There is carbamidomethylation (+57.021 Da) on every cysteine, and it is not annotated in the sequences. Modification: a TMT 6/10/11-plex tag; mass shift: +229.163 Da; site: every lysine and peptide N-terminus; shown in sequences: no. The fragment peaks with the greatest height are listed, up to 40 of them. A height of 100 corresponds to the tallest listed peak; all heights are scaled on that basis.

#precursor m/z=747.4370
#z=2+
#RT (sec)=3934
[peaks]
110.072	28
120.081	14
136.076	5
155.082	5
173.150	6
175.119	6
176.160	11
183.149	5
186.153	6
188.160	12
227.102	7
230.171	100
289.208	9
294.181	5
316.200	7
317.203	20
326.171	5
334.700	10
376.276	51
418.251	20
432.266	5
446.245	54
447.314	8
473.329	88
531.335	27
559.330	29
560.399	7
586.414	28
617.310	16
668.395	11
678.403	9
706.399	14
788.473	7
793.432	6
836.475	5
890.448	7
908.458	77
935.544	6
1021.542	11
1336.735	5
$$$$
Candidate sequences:
- SELFSDLPK [99%]
Elemental formula: C63[13C]8H114N12[15N]2O20
Error: +3.4 ppm
Explained intensity: 77%
Bonds covered: 8 of 8
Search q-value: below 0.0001
From protein: Probable arginine--tRNA ligase, mitochondrial (Rars2, Q3U186)
Protein's organism: Mus musculus
Stretches of unproven order: none
Explained peaks:
Imm-F: 120.081
whole tag: 230.171
a1: 289.208
b1: 317.203
internal DLP: 326.171
y1: 376.276
a2: 418.251
b2: 446.245
y2: 473.329
a3: 531.335
b3: 559.330
y3: 586.414
a4: 678.403
b4: 706.399
y5: 788.473
b5: 793.432
b6-18: 890.448
b6: 908.458
y6: 935.544
b7: 1021.542

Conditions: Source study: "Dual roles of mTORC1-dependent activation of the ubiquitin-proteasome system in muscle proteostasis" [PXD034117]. This sample is of Mus musculus origin. Recorded for this sample: material: skeletal muscle. Digestion enzyme: trypsin. These spectra were measured on Q Exactive HF.